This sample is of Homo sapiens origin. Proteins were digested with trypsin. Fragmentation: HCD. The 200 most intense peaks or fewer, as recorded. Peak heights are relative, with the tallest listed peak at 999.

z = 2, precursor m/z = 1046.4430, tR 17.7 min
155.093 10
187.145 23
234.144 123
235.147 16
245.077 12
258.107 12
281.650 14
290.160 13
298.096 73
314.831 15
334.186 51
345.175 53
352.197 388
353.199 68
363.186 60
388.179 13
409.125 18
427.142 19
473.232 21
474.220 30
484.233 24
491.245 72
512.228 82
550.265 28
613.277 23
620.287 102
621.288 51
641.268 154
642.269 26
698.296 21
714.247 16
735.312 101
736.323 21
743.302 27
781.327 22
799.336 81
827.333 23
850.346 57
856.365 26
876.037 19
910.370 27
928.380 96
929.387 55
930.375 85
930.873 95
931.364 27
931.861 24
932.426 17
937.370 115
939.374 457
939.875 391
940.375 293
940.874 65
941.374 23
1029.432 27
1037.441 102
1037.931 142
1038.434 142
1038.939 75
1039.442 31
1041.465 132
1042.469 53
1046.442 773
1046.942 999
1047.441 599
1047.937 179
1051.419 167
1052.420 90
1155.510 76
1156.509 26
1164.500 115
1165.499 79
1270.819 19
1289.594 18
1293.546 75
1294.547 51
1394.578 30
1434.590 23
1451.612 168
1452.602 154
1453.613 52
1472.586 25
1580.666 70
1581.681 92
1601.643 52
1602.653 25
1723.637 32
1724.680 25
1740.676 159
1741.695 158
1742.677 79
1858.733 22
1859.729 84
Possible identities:
- TLHC[+57.0215]EGTEINSDDEQESK - 99%
Modified residues: carbamidomethylation on C4
Molecular formula: C82H130N24O38S
Calculated monoisotopic mass: 2090.8699 Da
Share of listed intensity explained: 92%
From protein: Condensin complex subunit 3 (NCAPG, Q9BPX3)
Location: 664-681
Residues the ladder does not order: T1-L2, S17-K18
Peak assignments:
| m/z | ion |
|---|---|
| 187.145 | a2 |
| 234.144 | y2 |
| 235.147 | y2 isotope |
| 245.077 | internal DE |
| 258.107 | internal EQ |
| 298.096 | internal HC[+57.0215] |
| 334.186 | b3-H2O |
| 345.175 | y3-H2O |
| 352.197 | b3 |
| 353.199 | b3 isotope |
| 363.186 | y3 |
| 409.125 | internal HC[+57.0215]E-H2O |
| 427.142 | internal HC[+57.0215]E |
| 473.232 | y4-H2O |
| 474.220 | y4-NH3 |
| 484.233 | a4 |
| 491.245 | y4 |
| 512.228 | b4 |
| 613.277 | a5 |
| 620.287 | y5 |
| 621.288 | y5 isotope |
| 641.268 | b5 |
| 642.269 | b5 isotope |
| 698.296 | b6 |
| 735.312 | y6 |
| 781.327 | b7-H2O |
| 799.336 | b7 |
| 850.346 | y7 |
| 910.370 | b8-H2O |
| 928.380 | b8 |
| 929.387 | b8 isotope |
| 930.375 | y16-H2O++ |
| 930.873 | y16-H2O++ isotope |
| 937.370 | y8 |
| 939.374 | y16++ |
| 939.875 | y16++ isotope |
| 940.375 | y16++ 2nd isotope |
| 940.874 | y16++ 3rd isotope |
| 1037.441 | precursor-H2O++ |
| 1037.931 | precursor-NH3++ |
| 1038.434 | precursor-NH3++ isotope |
| 1038.939 | precursor-NH3++ 2nd isotope |
| 1039.442 | precursor-NH3++ 3rd isotope |
| 1041.465 | b9 |
| 1042.469 | b9 isotope |
| 1046.442 | precursor++ |
| 1046.942 | precursor++ isotope |
| 1047.441 | precursor++ 2nd isotope |
| 1047.937 | precursor++ 3rd isotope |
| 1051.419 | y9 |
| 1052.420 | y9 isotope |
| 1155.510 | b10 |
| 1156.509 | b10 isotope |
| 1164.500 | y10 |
| 1165.499 | y10 isotope |
| 1293.546 | y11 |
| 1294.547 | y11 isotope |
| 1394.578 | y12 |
| 1434.590 | y13-NH3 |
| 1451.612 | y13 |
| 1472.586 | b13 |
| 1580.666 | y14 |
| 1581.681 | y14 isotope |
| 1601.643 | b14 |
| 1602.653 | b14 isotope |
| 1723.637 | y15-NH3 |
| 1740.676 | y15 |
| 1741.695 | y15 isotope |
| 1858.733 | b16 |
| 1859.729 | y16-H2O |